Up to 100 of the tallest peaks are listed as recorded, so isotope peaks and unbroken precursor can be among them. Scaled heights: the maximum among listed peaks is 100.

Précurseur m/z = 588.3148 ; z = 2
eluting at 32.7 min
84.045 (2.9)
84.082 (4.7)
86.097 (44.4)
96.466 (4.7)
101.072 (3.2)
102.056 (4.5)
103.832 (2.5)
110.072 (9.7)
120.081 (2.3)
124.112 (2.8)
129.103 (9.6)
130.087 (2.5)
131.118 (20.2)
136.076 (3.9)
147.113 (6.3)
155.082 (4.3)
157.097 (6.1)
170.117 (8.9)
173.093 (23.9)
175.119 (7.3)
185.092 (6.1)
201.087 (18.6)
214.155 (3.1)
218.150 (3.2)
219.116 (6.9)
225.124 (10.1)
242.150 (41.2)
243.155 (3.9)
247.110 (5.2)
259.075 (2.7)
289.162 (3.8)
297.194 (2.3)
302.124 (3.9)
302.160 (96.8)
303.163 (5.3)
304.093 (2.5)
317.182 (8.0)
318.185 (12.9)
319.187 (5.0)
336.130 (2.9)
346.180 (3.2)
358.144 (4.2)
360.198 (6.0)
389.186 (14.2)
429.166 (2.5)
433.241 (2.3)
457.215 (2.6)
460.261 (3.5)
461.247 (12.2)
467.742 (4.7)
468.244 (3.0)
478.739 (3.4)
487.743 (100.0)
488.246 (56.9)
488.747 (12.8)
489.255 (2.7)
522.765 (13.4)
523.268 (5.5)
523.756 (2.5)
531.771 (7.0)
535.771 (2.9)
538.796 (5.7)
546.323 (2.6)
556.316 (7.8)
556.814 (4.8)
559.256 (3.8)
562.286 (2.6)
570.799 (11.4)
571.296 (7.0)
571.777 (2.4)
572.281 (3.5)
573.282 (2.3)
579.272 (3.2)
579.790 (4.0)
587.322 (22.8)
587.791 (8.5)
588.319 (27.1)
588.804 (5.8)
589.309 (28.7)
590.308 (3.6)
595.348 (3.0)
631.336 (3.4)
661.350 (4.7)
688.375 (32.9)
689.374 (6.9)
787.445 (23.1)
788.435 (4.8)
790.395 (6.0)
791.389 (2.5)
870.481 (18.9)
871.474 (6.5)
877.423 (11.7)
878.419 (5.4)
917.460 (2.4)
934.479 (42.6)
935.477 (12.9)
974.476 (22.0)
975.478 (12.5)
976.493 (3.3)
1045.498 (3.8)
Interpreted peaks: y_1 +R 175.119, y_2 +N 289.162, y_3 +A 360.198, y_4 +T 461.247, y_6 +VQ 688.375, y_7 +V 787.445, y_8 +M(ox) 934.479, y_8 2+ 467.742, y_9 2+ +Q 531.771, b_2 +LQ 242.150, b_3 +M(ox) 389.186, y_5-NH3 572.281, y_8-CH4SO 870.481, y_8-NH3 917.460, y_9-H2O 2+ 522.765, b_2-NH3 225.124, a_2 214.155, p-CH4SO 2+ 556.316, p 2+ 588.319, int M(ox)VV 346.180, imm(Q-NH3) 84.045, imm(L/I) 86.097, imm(Q) 101.072, b_2 iso1 243.155, y_8 2+ iso1 468.244, y_9-H2O 2+ iso1 523.268, p-CH4SO 2+ iso1 556.814, y_5-NH3 iso1 573.282, y_6 iso1 689.374, y_8 iso1 935.477
ID: LQM(ox)VVQTANR 99%
Formula: C48H86N16O16S
Theoretical neutral mass: 1174.6128 Da
Protein: Large ribosomal subunit protein eL38 (WBGene00090864, A0A2A6BWG3)
Taxon: Pristionchus pacificus
Order not shown by the fragments: V5-Q6

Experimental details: Organisms in this study: Caenorhabditis briggsae and Pristionchus pacificus. enzyme=trypsin. Instrument: Q Exactive Plus (fragmentation by HCD).